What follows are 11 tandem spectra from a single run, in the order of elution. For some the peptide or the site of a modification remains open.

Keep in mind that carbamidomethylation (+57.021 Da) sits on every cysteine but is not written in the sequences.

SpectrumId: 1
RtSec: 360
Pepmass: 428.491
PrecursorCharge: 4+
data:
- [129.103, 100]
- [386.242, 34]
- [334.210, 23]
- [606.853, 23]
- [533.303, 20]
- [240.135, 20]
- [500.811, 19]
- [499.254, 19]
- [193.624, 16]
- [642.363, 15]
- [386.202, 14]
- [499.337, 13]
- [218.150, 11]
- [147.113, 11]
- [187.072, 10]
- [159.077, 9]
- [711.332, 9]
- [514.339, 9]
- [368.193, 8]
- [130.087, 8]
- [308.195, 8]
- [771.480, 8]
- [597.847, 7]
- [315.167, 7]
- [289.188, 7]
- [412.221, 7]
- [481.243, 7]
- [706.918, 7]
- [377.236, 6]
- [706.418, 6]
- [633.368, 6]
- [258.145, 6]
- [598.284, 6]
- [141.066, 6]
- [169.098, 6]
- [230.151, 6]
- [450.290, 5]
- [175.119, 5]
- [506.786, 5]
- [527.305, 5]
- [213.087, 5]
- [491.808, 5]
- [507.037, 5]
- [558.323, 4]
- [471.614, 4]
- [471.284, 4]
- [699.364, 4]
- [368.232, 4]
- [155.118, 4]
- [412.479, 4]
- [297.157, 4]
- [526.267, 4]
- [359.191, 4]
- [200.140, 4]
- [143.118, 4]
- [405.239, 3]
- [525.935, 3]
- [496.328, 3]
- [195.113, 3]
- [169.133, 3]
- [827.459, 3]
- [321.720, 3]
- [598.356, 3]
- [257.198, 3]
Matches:
1. KENPNQTAVIKPFPK: low, 40%
2. GAILTTM[+15.9949]LATRNFSAK: very low, 10%
Annotated peaks for the leading candidate: 129.103 = y1-18; 130.087 = y1-17; 147.113 = y1; 230.151 = a2; 240.135 = b2-18; 258.145 = b2; 334.210 = y9(3+); 450.290 = y8(2+); 491.808 = y9-18(2+); 500.811 = y9(2+); 711.332 = b6

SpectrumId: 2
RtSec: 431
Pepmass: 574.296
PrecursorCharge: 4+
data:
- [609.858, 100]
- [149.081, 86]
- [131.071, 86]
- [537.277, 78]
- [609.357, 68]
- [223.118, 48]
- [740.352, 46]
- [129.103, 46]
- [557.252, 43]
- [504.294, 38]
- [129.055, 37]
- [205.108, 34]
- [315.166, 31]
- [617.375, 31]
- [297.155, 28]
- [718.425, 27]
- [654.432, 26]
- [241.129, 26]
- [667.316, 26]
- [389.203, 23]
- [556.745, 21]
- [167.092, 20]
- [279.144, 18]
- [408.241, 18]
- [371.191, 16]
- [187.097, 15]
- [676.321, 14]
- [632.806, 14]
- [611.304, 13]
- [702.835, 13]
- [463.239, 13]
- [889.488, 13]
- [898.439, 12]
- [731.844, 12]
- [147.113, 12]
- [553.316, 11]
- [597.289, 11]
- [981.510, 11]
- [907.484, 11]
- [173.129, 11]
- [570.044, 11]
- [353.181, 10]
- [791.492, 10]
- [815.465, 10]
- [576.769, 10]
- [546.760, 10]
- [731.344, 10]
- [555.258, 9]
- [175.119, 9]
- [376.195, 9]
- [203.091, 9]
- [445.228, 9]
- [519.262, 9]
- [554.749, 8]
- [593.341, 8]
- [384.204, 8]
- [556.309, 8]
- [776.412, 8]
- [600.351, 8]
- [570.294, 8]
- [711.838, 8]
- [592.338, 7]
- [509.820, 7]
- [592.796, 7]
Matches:
1. LRQEQENHGTASAGPTLSNRK: high, 99%
Annotated peaks: 129.103 = y1-18; 147.113 = y1; 297.155 = int. LSN-18; 315.166 = int. LSN; 408.241 = y7(2+); 504.294 = y4; 546.760 = b9(2+); 570.044 = p-17(4+); 570.294 = p-17(4+) M+1; 597.289 = b10(2+); 600.351 = y5-17; 617.375 = y5; 632.806 = b11(2+); 667.316 = b12-18(2+); 676.321 = b12(2+); 702.835 = b13-18(2+); 711.838 = b13(2+); 718.425 = y6; 731.344 = b14-18(2+); 731.844 = b14-17(2+); 740.352 = b14(2+); 815.465 = y7; 898.439 = b7

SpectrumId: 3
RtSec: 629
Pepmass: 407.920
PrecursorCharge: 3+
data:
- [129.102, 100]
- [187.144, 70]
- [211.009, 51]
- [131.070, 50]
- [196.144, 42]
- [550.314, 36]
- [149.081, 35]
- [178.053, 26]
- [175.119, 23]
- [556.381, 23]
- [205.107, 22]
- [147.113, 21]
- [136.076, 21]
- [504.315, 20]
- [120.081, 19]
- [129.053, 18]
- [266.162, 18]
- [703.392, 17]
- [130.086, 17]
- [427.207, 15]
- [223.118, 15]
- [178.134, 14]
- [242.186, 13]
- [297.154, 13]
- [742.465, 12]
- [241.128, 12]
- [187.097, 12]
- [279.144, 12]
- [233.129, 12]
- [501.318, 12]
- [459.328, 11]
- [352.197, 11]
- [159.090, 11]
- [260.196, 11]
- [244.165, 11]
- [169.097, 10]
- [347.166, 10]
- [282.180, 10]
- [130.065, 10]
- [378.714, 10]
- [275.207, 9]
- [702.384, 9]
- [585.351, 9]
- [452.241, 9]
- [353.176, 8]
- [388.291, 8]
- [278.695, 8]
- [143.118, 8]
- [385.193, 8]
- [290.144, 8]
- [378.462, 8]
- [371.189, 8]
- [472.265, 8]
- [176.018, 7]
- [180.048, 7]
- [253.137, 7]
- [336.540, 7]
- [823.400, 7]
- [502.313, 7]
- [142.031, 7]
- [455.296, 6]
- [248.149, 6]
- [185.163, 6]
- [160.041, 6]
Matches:
1. TLHKWPALKK: high, 99%
Annotated peaks: 129.102 = y1-18; 130.086 = y1-17; 147.113 = y1; 159.090 = imm W; 187.144 = a2; 275.207 = y2; 278.695 = y5(2+); 282.180 = int. PAL; 336.540 = y8(3+); 352.197 = b3; 388.291 = y3; 452.241 = int. HKW; 459.328 = y4; 504.315 = y8(2+); 556.381 = y5; 742.465 = y6

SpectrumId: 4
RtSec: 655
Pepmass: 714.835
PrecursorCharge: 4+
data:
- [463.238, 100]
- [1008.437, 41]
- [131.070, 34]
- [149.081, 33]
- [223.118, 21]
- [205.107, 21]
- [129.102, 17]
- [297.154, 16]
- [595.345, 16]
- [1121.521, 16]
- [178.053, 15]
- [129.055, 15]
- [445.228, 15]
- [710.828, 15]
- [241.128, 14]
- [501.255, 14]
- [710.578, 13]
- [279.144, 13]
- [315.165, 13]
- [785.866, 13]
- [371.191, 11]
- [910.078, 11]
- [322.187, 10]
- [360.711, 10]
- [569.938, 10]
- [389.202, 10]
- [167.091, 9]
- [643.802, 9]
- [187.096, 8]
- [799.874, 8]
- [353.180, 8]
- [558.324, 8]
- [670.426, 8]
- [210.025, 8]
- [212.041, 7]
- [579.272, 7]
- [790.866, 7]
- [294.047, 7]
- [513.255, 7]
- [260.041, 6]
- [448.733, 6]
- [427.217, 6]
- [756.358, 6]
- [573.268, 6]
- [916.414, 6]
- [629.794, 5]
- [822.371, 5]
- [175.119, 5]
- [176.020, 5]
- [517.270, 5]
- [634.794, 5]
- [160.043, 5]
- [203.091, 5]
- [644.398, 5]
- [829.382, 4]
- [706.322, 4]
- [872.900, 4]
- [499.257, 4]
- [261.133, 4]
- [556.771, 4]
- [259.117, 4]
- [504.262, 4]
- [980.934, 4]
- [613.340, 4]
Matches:
1. KAQREPGEESSSPQSHIGENQEEFR: high, 99%
Annotated peaks: 175.119 = y1; 322.187 = y2; 448.733 = b8(2+); 513.255 = b9(2+); 556.771 = b10(2+); 579.272 = b16(3+); 613.340 = b5; 629.794 = y10(2+); 634.794 = b12-18(2+); 643.802 = b12(2+); 710.578 = p-17(4+); 710.828 = p-17(4+) M+1; 756.358 = b14(2+); 785.866 = y13(2+); 790.866 = b15-18(2+); 799.874 = b15(2+); 822.371 = y6; 829.382 = y14(2+); 872.900 = y15(2+); 910.078 = y24(3+); 916.414 = y16(2+); 980.934 = y17(2+); 1008.437 = y8; 1121.521 = y9

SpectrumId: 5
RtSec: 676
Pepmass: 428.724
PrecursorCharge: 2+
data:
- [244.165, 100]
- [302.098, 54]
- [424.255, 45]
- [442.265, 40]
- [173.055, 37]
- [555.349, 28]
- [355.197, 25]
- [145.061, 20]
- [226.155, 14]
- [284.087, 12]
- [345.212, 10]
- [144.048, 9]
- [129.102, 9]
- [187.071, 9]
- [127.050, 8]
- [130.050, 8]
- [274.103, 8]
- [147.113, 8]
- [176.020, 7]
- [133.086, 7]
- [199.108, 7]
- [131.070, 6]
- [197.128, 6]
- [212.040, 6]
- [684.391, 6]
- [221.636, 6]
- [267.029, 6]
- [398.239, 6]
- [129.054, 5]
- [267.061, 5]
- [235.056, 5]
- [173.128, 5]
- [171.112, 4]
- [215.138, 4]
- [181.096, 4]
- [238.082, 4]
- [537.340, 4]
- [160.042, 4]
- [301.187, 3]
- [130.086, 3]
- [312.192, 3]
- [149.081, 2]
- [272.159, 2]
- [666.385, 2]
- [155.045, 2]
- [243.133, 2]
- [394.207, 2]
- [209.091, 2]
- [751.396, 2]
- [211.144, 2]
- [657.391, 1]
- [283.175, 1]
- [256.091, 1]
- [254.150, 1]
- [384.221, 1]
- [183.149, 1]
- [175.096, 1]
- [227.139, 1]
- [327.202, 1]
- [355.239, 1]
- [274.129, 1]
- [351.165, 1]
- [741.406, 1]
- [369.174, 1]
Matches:
1. DGEIPTPK: high, 99%
Annotated peaks: 129.102 = y1-18; 130.086 = y1-17; 145.061 = a2; 147.113 = y1; 155.045 = b2-18; 171.112 = int. PT-28; 173.055 = b2; 181.096 = int. PT-18; 183.149 = int. IP-28; 187.071 = int. GE; 199.108 = int. PT; 211.144 = int. IP; 215.138 = int. EI-28; 221.636 = y4(2+); 226.155 = y2-18; 227.139 = y2-17; 243.133 = int. EI; 244.165 = y2; 274.103 = a3; 284.087 = b3-18; 302.098 = b3; 312.192 = int. IPT; 327.202 = y3-18; 345.212 = y3; 424.255 = y4-18; 442.265 = y4; 537.340 = y5-18; 555.349 = y5; 666.385 = y6-18; 684.391 = y6; 741.406 = y7

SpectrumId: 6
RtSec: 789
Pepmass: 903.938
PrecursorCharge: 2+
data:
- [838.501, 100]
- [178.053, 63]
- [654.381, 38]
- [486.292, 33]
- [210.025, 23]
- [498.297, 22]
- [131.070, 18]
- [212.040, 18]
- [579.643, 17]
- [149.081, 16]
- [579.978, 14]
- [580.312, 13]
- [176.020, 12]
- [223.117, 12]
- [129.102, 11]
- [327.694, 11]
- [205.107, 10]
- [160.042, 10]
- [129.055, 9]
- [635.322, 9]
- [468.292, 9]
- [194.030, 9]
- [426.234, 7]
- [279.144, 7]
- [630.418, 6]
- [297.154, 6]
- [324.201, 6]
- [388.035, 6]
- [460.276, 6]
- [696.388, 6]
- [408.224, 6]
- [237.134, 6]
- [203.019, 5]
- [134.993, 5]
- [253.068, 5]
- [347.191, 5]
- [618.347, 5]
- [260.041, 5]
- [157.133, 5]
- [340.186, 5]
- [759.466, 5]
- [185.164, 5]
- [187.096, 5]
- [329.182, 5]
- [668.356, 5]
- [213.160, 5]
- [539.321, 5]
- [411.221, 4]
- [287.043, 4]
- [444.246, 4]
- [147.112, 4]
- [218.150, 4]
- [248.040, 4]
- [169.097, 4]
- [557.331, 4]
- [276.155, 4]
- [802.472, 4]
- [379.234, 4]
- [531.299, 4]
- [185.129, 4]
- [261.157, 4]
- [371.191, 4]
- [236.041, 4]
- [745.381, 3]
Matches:
1. ATSSSELEEKVDGNVNK: fairly high, 90%
Annotated peaks: 129.102 = y1-18; 147.112 = y1; 261.157 = y2; 531.299 = y5; 745.381 = y7

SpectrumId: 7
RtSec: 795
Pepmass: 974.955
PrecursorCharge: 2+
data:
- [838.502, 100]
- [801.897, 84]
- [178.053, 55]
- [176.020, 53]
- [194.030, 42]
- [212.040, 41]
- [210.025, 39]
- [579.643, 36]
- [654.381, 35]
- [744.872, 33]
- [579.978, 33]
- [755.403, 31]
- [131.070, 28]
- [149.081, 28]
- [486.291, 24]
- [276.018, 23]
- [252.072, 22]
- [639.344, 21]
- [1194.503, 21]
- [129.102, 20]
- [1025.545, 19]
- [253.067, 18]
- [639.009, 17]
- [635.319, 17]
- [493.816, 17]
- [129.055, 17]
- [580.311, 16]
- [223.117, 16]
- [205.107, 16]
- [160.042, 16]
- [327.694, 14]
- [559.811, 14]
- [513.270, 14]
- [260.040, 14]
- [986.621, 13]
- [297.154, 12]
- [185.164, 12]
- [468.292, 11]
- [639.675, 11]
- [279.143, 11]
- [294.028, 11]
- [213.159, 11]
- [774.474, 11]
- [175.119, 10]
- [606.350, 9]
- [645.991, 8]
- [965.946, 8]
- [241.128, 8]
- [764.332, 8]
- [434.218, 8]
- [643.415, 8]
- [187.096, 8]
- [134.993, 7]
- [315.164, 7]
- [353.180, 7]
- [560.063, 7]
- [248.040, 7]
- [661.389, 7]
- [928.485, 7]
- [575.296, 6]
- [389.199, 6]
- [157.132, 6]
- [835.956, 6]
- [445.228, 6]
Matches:
1. LQRELDEATESNEAMGR: fairly high, 90%
Annotated peaks: 175.119 = y1; 434.218 = y4; 755.403 = b6; 764.332 = y7; 965.946 = p-18(2+); 1194.503 = y11

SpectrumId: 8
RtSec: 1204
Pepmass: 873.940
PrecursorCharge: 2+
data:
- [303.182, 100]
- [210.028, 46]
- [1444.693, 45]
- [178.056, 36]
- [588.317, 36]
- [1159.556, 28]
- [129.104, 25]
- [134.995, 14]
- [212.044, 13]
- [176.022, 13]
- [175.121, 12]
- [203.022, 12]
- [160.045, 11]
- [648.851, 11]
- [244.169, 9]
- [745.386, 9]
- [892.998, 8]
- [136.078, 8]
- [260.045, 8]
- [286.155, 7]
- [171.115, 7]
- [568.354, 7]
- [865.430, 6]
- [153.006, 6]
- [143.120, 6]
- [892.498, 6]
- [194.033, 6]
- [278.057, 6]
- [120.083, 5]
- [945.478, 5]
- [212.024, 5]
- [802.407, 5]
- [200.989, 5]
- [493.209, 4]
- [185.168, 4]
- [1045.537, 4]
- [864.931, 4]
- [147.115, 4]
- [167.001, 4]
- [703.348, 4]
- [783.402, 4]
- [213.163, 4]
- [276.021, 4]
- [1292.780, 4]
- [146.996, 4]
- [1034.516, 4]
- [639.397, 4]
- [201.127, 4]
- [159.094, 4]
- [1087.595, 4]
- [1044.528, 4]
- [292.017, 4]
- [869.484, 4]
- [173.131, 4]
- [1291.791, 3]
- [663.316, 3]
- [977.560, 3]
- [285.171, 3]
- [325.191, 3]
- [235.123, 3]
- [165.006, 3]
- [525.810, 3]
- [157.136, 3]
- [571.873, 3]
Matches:
1. AGEGSMLRLEDLGDQR: fairly high, 90%
Annotated peaks: 175.121 = y1; 285.171 = y2-18; 286.155 = y2-17; 303.182 = y2; 588.317 = y5; 703.348 = y6; 745.386 = y13(2+); 802.407 = b8; 864.931 = p-18(2+); 865.430 = p-17(2+); 945.478 = y8; 1044.528 = b10; 1045.537 = b10 M+1; 1159.556 = b11; 1444.693 = b14

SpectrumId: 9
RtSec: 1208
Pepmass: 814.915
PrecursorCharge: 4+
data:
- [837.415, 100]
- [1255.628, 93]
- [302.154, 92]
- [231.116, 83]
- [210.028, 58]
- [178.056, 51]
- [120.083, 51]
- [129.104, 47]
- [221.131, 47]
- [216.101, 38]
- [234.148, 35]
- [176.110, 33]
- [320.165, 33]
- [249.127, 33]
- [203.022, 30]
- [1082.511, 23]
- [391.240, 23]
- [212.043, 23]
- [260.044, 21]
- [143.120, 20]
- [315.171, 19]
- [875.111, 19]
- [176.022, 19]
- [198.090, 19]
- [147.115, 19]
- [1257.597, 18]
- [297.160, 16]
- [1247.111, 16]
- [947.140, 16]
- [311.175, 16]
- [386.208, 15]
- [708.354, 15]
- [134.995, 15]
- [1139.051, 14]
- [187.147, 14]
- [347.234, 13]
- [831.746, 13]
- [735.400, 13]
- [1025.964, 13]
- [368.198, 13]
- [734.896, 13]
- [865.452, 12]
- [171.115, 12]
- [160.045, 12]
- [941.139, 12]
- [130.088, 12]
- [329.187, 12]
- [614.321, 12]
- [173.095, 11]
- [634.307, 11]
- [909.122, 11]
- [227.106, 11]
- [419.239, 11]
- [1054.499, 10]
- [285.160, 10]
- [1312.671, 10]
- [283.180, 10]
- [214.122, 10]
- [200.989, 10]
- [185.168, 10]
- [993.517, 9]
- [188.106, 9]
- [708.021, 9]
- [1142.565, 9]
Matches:
1. FTAVNTLPEVENDRLENSPHQCSSALLSK: fairly high, 90%
Annotated peaks: 120.083 = imm F; 129.104 = y1-18; 130.088 = y1-17; 143.120 = int. AV-28; 147.115 = y1; 171.115 = int. AV; 173.095 = int. TA; 188.106 = int. NT-28; 198.090 = int. NT-18; 214.122 = int. VN; 216.101 = int. NT; 221.131 = a2; 227.106 = int. PE; 231.116 = b2-18; 234.148 = y2; 249.127 = b2; 285.160 = int. AVN; 297.160 = int. VNT-18; 302.154 = b3-18; 311.175 = int. NTL-18; 315.171 = int. VNT; 320.165 = b3; 329.187 = int. NTL; 347.234 = y3; 386.208 = int. TAVN; 391.240 = a4; 419.239 = b4; 614.321 = y11(2+); 837.415 = y22(3+); 865.452 = y8; 875.111 = y23(3+); 993.517 = y9; 1142.565 = y20(2+); 1247.111 = y22-17(2+); 1255.628 = y22(2+)

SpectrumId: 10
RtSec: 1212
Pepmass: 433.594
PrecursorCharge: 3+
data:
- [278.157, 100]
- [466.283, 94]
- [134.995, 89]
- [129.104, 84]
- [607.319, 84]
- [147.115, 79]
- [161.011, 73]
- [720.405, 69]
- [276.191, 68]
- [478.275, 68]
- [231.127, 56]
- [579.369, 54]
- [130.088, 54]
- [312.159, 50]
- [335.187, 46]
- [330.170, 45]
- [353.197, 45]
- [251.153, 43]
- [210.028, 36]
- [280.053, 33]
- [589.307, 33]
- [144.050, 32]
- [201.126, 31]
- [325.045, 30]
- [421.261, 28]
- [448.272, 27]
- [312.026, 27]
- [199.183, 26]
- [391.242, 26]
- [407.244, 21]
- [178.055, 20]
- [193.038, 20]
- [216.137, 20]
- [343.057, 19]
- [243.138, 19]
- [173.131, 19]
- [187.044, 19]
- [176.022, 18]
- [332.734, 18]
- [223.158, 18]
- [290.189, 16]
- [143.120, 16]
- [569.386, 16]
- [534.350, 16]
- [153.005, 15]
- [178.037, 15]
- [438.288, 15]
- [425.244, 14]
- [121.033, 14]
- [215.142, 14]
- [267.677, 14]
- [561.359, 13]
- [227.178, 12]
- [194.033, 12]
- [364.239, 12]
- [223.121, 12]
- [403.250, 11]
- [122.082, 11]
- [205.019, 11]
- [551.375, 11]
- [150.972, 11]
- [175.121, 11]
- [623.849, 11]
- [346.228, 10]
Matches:
1. SKHLLLESLMK: fairly high, 90%
Annotated peaks: 129.104 = y1-18; 130.088 = y1-17; 147.115 = y1; 173.131 = int. SL-28; 199.183 = int. LL-28; 201.126 = int. SL; 215.142 = int. LE-28; 216.137 = b2; 223.158 = int. HL-28; 227.178 = int. LL; 231.127 = y4-17(2+); 243.138 = int. LE; 251.153 = int. HL; 278.157 = y2; 290.189 = b5(2+); 312.159 = int. LES-18; 330.170 = int. LES; 335.187 = b3-18; 353.197 = b3; 364.239 = int. HLL; 391.242 = y3; 438.288 = a4; 448.272 = b4-18; 466.283 = b4; 478.275 = y4; 551.375 = a5; 561.359 = b5-18; 579.369 = b5; 589.307 = y5-18; 607.319 = y5; 720.405 = y6

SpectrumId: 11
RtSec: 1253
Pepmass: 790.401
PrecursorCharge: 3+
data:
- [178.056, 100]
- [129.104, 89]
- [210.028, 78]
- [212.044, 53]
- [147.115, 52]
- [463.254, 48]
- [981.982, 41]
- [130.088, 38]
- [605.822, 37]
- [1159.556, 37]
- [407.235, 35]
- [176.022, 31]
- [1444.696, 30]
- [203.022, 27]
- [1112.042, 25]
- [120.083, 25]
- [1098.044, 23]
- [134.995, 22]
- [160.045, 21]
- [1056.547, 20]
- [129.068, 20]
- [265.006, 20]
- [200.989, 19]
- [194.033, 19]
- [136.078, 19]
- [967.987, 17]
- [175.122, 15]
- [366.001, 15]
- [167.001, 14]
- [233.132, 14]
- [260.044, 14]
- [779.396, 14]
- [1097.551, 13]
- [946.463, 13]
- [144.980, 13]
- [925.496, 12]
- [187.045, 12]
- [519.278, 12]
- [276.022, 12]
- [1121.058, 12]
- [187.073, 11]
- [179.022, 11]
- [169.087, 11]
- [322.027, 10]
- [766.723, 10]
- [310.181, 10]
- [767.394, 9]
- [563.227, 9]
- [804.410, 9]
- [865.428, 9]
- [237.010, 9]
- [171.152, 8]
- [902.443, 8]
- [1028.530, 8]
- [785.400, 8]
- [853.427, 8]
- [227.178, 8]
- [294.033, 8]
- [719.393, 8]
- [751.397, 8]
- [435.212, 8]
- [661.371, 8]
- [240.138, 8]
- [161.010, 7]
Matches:
1. AGEGSMLRLEDLGDQRYAPYK: fairly high, 90%
Annotated peaks: 129.068 = b2; 129.104 = y1-18; 130.088 = y1-17; 136.078 = imm Y; 147.115 = y1; 310.181 = y2; 407.235 = y3; 463.254 = y7(2+); 605.822 = y10(2+); 766.723 = y20(3+); 925.496 = y7; 946.463 = b17(2+); 981.982 = b18(2+); 1056.547 = y18(2+); 1097.551 = y9; 1112.042 = b20(2+); 1121.058 = y19(2+); 1159.556 = b11; 1444.696 = b14

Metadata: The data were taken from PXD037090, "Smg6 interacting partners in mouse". Sample from Mus musculus. The study asks how the NMD endonuclease SMG6 acts in male germ cells and whether it links to the chromatoid body and the piRNA pathway. Testis lysates from adult mice were immunoprecipitated with anti-SMG6, anti-SMG7 or rabbit IgG control, and the bound proteins were identified by mass spectrometry. Recorded for this sample: material: testis lysate; treatment: immunoprecipitation with anti-SMG7. The proteins underwent trypsin digestion. The fragmentation method was HCD, and the measurements were made on LTQ Orbitrap Elite.